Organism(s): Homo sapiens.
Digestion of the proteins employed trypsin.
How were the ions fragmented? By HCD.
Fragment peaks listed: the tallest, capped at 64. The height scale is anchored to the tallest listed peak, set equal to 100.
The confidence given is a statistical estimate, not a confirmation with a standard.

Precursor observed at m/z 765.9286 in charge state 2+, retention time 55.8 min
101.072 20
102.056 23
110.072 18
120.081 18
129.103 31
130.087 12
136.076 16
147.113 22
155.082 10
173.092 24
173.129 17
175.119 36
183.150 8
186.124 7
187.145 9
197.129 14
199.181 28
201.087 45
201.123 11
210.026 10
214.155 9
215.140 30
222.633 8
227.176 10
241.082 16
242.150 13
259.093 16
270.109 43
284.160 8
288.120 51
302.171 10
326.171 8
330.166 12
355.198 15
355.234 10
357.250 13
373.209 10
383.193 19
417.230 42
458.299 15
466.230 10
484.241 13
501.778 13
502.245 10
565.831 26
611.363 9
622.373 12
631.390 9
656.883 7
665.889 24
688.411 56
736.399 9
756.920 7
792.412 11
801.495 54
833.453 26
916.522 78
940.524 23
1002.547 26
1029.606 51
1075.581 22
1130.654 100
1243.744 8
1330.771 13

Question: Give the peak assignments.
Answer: 175.12 [y1 +R] | 631.39 [y5] | 688.41 [y6 +G] | 801.50 [y7 +L] | 916.52 [y8 +D] | 1029.61 [y9 +L] | 1130.65 [y10 +T] | 565.83 [y10^2] | 1243.74 [y11 +I] | 622.37 [y11^2] | 1330.77 [y12 +S] | 665.89 [y12^2] | 201.09 [b2 +AE] | 288.12 [b3 +S] | 656.88 [y12-H2O^2] | 270.11 [b3-H2O] | 383.19 [b4-H2O] | 484.24 [b5-H2O] | 173.09 [a2] | 756.92 [prec-H2O^2] | 173.13 [int SI-CO] | 187.15 [int IT-CO] | 197.13 [int IT-H2O] | 201.12 [int SI] | 214.16 [int QI-CO] | 215.14 [int IT] | 242.15 [int QI] | 284.16 [int SIT-H2O] | 302.17 [int SIT] | 330.17 [int ESI] | 101.07 [immonium Q] | 102.06 [immonium E]

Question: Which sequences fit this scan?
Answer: AESITLDLGSQIKR
Conf.: near certain
Competing matches: none

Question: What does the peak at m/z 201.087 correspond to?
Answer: The peak at m/z 201.087 belongs to b2, i.e. the first 2 residues (AE), charge 1+.

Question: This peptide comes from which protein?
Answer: Tumor necrosis factor alpha-induced protein 2 (TNFAIP2, Q03169), residues 375 to 388.

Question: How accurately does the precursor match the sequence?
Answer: Computed m/z 765.9279, giving +0.9 ppm error.